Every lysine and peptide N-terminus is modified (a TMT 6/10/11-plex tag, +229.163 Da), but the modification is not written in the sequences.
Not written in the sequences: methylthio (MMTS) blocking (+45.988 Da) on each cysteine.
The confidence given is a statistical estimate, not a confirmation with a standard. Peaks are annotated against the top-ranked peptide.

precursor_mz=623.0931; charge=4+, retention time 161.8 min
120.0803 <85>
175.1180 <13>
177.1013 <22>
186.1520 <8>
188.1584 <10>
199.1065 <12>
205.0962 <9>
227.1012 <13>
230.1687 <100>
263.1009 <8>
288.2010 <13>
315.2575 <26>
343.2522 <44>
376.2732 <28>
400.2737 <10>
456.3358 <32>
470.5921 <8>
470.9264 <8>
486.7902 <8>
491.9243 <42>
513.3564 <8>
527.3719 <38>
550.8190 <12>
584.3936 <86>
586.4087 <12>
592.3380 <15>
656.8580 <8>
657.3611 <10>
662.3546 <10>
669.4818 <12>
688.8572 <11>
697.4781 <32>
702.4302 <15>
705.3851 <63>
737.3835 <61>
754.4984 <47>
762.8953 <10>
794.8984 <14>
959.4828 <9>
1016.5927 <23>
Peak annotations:
tag ion: 230.1687
b4: 584.3936
imm(F): 120.0803
y10-CH4SO++: 705.3851
y10++: 737.3835
b6: 754.4984
b1: 343.2522
y10+++: 491.9243
b3: 527.3719
b2: 456.3358
b5: 697.4781
y1: 376.2732
a1: 315.2575
b8: 1016.5927
internal-GF-CO: 177.1013
y4: 702.4302
y11++: 794.8984
internal-PE: 227.1012
internal-PT: 199.1065
y7++: 550.8190
a5: 669.4818
y9++: 688.8572
y9-CH4SO++ isotope: 657.3611
y11-CH4SO++: 762.8953
internal-GF: 205.0962
internal-FD: 263.1009
y9-CH4SO++: 656.8580
y6++: 486.7902
Peptide call: ILAGLGFDPEM[Oxidation]QNRPTQK
Certainty: 99%
PTMs: oxidation on M11 | Mass error: -3.2 ppm | Bonds covered: 13 of 17 | Precursor neutral mass: 2488.343 Da

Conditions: The study's record names Mus musculus and Rattus norvegicus. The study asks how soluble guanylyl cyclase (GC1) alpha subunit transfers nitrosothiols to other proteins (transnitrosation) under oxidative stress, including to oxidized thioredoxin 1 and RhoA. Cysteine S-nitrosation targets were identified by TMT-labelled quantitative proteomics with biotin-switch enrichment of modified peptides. The protease used was trypsin. Instrument of acquisition: Q Exactive HF.